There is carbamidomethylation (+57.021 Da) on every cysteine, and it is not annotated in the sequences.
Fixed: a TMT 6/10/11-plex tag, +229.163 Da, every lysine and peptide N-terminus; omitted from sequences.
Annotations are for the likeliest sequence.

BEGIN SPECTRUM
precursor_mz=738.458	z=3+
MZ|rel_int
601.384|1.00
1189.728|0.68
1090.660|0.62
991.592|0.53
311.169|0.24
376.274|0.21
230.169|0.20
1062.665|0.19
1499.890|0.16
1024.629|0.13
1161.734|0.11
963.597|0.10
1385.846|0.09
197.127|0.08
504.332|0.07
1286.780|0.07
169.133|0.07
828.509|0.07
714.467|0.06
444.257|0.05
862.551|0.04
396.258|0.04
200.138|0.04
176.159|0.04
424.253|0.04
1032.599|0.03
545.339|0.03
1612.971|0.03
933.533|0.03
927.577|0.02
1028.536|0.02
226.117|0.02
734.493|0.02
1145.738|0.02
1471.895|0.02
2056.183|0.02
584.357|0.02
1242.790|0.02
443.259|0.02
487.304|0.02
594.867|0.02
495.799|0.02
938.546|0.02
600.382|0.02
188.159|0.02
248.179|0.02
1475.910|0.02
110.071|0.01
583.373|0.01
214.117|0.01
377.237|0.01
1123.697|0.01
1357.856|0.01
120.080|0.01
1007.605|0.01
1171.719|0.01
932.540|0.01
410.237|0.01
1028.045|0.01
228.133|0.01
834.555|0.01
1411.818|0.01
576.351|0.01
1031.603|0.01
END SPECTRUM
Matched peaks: y(3)+ 601.384; b(6)+ 1189.728; b(5)+ 1090.660; b(4)+ 991.592; int PVN 311.169; y(1)+ 376.274; cleaved tag 230.169; a(5)+ 1062.665; b(9)+ 1499.890; y(7)+ 1024.629; a(6)+ 1161.734; a(4)+ 963.597; b(8)+ 1385.846; int VP 197.127; y(2)+ 504.332; b(7)+ 1286.780; int VP-CO 169.133; y(5)+ 828.509; y(4)+ 714.467; b(3)+ 862.551; int NI-CO 200.138; int PVNI 424.253; b(10)+ 1612.971; y(6)+ 927.577; int PQ 226.117; b(2)+ 734.493; a(9)+ 1471.895; y(3)-NH3+ 584.357; y(2)-NH3+ 487.304; y(3)-H2O+ 583.373; int VN 214.117; b(1)+ 377.237; y(8)+ 1123.697; a(8)+ 1357.856; imm. F 120.080; y(7)-NH3+ 1007.605; b(6)-H2O+ 1171.719; int VPVN 410.237; int NI 228.133; a(3)+ 834.555
Best candidate: FKQEVVPVNIPQK
How sure: almost certain, 99%
Alternatives: none
Elemental formula: C95[13C]12H176N21[15N]3O25; Share of listed intensity explained: 91%; Backbone bonds with an ion: 12 of 12; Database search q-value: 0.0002; Protein match: acetyl-CoA C-acetyltransferase (NEMVEDRAFT_v1g239738, A7RPB4); Residues: 194-206; Precursor neutral mass: 2212.352 Da; Order not shown by the fragments: none

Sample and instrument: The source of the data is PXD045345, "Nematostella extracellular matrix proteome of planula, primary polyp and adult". Sample: Nematostella vectensis. Sample details: material: decellularized mesoglea (extracellular matrix). Protein cleavage by trypsin. Analysis was carried out on Q Exactive.